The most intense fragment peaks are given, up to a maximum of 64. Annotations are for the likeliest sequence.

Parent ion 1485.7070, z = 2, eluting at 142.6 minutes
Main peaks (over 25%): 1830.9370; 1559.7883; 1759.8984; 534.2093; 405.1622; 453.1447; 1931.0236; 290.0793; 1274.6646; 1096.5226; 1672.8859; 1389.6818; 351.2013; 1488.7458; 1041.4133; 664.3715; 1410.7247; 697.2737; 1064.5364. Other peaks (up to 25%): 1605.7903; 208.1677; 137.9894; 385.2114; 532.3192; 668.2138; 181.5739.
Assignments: 351.20 (y3 +FGK) | 664.37 (y6 +AEI) | 1274.66 (y11) | 1389.68 (y12 +D) | 1488.75 (y13 +V) | 1559.79 (y14 +A) | 1672.89 (y15 +I) | 1759.90 (y16 +S) | 1830.94 (y17 +A) | 405.16 (b3 +MIC(+57.02)) | 534.21 (b4 +E) | 697.27 (b5 +Y) | 1041.41 (b8 +SQE) | 290.08 (int. C(+57.02)E) | 453.14 (int. C(+57.02)EY)
Best hit: MIC(+57.02)EYSQEVASIAVDMTQHLAEIFGK (confident)
Mods: carbamidomethylation on C3 | Elemental formula: C129H204N32O42S3 | Calculated mass: 2969.3973 Da | Precursor mass error: +0.7 ppm | Explained intensity: 72% | Backbone bonds with an ion: 13 of 25 | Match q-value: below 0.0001 | Protein match: Importin-8 (IPO8, O15397) | Species: Homo sapiens | Stretches of unproven order: M1-C3, S6-E8, M16-L20, A21-I23, F24-K26

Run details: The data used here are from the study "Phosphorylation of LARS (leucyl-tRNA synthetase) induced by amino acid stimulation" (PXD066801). The biological source of the sample is Homo sapiens. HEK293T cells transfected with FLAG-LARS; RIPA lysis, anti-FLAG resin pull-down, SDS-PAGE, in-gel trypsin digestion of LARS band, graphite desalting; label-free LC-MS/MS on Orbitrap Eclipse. Experimental condition: strain: HEK293T; material: cells; genotype: overexpression of FLAG-tagged LARS; extract: anti-FLAG affinity purification, in-gel digest of LARS band. Proteins were cut into peptides with trypsin. Run on Orbitrap Eclipse.